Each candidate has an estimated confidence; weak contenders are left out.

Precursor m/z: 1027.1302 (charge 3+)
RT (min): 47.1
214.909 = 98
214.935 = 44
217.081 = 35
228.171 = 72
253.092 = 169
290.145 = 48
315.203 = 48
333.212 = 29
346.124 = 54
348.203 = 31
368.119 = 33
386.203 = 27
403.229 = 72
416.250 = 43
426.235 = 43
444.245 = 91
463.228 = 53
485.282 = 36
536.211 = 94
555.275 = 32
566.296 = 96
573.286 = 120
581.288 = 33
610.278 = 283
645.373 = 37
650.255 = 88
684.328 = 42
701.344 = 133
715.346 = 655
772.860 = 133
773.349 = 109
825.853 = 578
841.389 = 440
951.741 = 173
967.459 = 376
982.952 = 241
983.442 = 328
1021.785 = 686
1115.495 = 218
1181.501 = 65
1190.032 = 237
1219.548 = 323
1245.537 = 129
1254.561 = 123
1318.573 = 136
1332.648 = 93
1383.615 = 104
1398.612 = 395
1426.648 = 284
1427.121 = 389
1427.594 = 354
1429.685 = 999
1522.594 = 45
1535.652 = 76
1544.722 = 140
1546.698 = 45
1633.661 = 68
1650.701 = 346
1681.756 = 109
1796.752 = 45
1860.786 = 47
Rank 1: KVSEEQGQDNPADHDPIHDQSWYLDR (confidence 0.99)
Modified residues: none
Elemental formula: C131H191N39O48
Theoretical neutral mass: 3078.3704 Da
Matched intensity: 72%
Protein's organism: Mus musculus
Precursor neutral mass: 3078.369 Da
Order taken from the database: K1-V2, G7-N10, P11-D13, P16-I17, H18-D19, Q20-W22, D25-R26
Annotation:
217.081 → int SE
228.171 → b2
253.092 → int DH
290.145 → y2
315.203 → b3
346.124 → int SEE
348.203 → int PIH
368.119 → int DHD
386.203 → y3-NH3
403.229 → y3
416.250 → a4
426.235 → b4-H2O
444.245 → b4
463.228 → int HDPI
536.211 → int PADHD
555.275 → b5-H2O
566.296 → y4
573.286 → b5
610.278 → y9²⁺
701.344 → b6
715.346 → y11²⁺
772.860 → y12²⁺
825.853 → b15²⁺
841.389 → y13²⁺
967.459 → y7
982.952 → y16²⁺
983.442 → b9-H2O
1115.495 → b10
1181.501 → y20-NH3²⁺
1190.032 → y20²⁺
1219.548 → y9
1245.537 → y21-NH3²⁺
1318.573 → y22²⁺
1398.612 → b13
1429.685 → y11
1544.722 → y12
1633.661 → b15-NH3
1650.701 → b15
1681.756 → y13

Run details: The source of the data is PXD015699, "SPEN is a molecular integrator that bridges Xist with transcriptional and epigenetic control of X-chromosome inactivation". The analysed material came from Mus musculus. Recorded for this sample: material: nuclear extract; extract: GFP-trap immunoprecipitate. enzyme=trypsin. For these measurements the instrument was Q Exactive HF-X and fragmentation was done by HCD.